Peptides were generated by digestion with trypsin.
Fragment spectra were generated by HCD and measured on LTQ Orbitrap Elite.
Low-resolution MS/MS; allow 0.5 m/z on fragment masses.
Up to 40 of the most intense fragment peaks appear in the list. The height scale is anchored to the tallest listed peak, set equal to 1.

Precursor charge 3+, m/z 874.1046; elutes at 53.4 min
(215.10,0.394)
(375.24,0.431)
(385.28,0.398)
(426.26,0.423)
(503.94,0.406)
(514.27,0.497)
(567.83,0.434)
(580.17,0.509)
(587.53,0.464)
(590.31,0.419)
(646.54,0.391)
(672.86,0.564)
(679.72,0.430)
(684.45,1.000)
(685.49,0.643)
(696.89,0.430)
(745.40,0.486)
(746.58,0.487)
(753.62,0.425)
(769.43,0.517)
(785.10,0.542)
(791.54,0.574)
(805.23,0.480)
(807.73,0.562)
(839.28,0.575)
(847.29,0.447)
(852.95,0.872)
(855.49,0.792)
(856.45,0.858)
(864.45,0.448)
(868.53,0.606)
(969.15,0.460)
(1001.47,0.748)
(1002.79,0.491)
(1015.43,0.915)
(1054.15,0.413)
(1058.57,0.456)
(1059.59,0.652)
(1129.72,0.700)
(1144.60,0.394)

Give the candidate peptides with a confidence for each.
TGRDPLEVFEEAM[Oxidation]ANIM[Oxidation]PVLEVK (confidence 0.99)

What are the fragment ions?
- 375.24: y3
- 385.28: b7++
- 587.53: y5
- 672.86: b12++
- 684.45: y6
- 746.58: b13++
- 769.43: b7
- 839.28: b15++
- 868.53: b8
- 969.15: b17++
- 1058.57: y9
- 1129.72: y10
- 1144.60: b10

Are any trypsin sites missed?
It contains 1, located after R3.